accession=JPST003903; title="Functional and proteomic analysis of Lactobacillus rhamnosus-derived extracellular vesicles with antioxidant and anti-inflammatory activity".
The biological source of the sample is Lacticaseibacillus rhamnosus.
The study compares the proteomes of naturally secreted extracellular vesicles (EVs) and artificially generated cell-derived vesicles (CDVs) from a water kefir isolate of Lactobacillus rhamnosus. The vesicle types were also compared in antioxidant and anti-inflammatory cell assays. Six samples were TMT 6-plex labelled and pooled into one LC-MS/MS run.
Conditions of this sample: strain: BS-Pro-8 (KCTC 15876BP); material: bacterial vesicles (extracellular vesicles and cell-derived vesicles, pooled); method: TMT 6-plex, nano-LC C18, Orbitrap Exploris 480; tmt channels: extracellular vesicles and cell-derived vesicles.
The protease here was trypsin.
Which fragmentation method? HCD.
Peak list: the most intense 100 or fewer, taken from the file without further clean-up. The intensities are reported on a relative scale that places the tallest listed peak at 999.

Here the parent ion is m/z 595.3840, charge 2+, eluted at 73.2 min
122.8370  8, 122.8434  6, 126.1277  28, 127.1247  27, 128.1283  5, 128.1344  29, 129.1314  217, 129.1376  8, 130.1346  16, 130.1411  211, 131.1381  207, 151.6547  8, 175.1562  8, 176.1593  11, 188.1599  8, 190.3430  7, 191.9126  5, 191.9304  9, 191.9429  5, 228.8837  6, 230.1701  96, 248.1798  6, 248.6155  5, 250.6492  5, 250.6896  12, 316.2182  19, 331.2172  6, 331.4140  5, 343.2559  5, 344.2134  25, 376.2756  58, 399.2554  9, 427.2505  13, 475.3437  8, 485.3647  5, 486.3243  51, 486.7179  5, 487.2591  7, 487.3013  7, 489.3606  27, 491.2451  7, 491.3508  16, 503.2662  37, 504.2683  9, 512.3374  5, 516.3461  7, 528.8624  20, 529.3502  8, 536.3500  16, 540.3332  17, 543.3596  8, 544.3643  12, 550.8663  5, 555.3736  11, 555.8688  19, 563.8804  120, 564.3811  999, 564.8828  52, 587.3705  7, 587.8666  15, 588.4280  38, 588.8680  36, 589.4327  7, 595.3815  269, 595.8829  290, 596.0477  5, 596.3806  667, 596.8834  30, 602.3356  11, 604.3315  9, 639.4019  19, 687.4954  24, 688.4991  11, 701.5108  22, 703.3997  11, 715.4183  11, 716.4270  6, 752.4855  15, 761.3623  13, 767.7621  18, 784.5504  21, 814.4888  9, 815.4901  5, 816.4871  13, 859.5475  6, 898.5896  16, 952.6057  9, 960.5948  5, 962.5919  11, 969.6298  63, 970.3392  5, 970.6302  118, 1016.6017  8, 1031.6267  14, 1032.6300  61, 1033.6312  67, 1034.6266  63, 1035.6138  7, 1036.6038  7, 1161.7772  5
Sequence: [+229.1629]-TGDVLVK[+229.1629] - 90%
Modified residues: a TMT 6/10/11-plex tag on the N-terminus and a TMT 6/10/11-plex tag on K7
Chemical formula: C48[13C]8H98N10[15N]2O15
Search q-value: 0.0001
Neutral mass: 1188.753 Da
Peak identities: reporter at 126.1277, reporter at 127.1247, reporter at 128.1283, reporter at 128.1344, reporter at 129.1314, reporter at 129.1376, reporter at 130.1346, reporter at 130.1411, reporter at 131.1381, whole tag at 230.1701, b1 at 331.2172, y1 at 376.2756, y2 at 475.3437, b3 at 503.2662, b3 isotope at 504.2683, y3 at 588.4280, y3 isotope at 589.4327, prec(2+) at 595.3815, prec(2+) isotope at 595.8829, b4 at 602.3356, y4 at 687.4954, y4 isotope at 688.4991, b5 at 715.4183, b5 isotope at 716.4270, b6 at 814.4888, b6 isotope at 815.4901, y6 at 859.5475